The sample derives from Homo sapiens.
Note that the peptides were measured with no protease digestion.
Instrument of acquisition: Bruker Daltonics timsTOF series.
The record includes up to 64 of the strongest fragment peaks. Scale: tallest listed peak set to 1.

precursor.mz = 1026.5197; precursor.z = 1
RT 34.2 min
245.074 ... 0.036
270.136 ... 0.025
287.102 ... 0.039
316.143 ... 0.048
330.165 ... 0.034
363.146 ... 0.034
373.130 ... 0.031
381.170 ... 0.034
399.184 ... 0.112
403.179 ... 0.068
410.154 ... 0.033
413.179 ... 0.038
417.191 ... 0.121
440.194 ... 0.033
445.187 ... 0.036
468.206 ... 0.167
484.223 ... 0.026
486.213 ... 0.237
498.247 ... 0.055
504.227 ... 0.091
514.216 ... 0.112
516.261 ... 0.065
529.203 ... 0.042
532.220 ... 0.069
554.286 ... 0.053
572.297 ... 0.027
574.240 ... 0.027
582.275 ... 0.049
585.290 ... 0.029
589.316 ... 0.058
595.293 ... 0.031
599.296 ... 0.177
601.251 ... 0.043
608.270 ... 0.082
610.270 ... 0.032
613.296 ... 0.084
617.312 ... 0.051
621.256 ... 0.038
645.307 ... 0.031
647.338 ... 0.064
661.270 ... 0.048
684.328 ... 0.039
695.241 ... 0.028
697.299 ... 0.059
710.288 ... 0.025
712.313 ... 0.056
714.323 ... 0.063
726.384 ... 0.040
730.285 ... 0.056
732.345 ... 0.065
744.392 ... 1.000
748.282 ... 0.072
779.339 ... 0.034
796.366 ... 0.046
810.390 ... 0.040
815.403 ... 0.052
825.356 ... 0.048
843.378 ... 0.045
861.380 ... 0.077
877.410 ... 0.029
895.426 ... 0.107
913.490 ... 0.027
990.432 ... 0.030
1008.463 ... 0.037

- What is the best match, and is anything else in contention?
  NPAPPMSTVI
Confidence in the match: 99%
Runners-up: n/a

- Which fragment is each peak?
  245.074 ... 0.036 ?
270.136 ... 0.025 ?
287.102 ... 0.039 ?
316.143 ... 0.048 ?
330.165 ... 0.034 ?
363.146 ... 0.034 ?
373.130 ... 0.031 ?
381.170 ... 0.034 ?
399.184 ... 0.112 ?
403.179 ... 0.068 ?
410.154 ... 0.033 ?
413.179 ... 0.038 internal-PPMS
417.191 ... 0.121 ?
440.194 ... 0.033 ?
445.187 ... 0.036 ?
468.206 ... 0.167 ?
484.223 ... 0.026 ?
486.213 ... 0.237 ?
498.247 ... 0.055 ?
504.227 ... 0.091 ?
514.216 ... 0.112 ?
516.261 ... 0.065 ?
529.203 ... 0.042 ?
532.220 ... 0.069 ?
554.286 ... 0.053 ?
572.297 ... 0.027 ?
574.240 ... 0.027 ?
582.275 ... 0.049 ?
585.290 ... 0.029 ?
589.316 ... 0.058 ?
595.293 ... 0.031 ?
599.296 ... 0.177 ?
601.251 ... 0.043 ?
608.270 ... 0.082 b6
610.270 ... 0.032 ?
613.296 ... 0.084 internal-PPMSTV
617.312 ... 0.051 ?
621.256 ... 0.038 ?
645.307 ... 0.031 ?
647.338 ... 0.064 y6
661.270 ... 0.048 ?
684.328 ... 0.039 ?
695.241 ... 0.028 ?
697.299 ... 0.059 ?
710.288 ... 0.025 ?
712.313 ... 0.056 ?
714.323 ... 0.063 ?
726.384 ... 0.040 y7-18
730.285 ... 0.056 ?
732.345 ... 0.065 ?
744.392 ... 1.000 y7
748.282 ... 0.072 ?
779.339 ... 0.034 b8-17
796.366 ... 0.046 b8
810.390 ... 0.040 ?
815.403 ... 0.052 y8
825.356 ... 0.048 ?
843.378 ... 0.045 ?
861.380 ... 0.077 ?
877.410 ... 0.029 b9-18
895.426 ... 0.107 b9
913.490 ... 0.027 ?
990.432 ... 0.030 ?
1008.463 ... 0.037 ?

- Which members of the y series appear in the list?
  y6, y7 and y8.

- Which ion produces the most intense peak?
  That peak, m/z 744.392, is y7: the last 7 residues (PPMSTVI), charge 1+.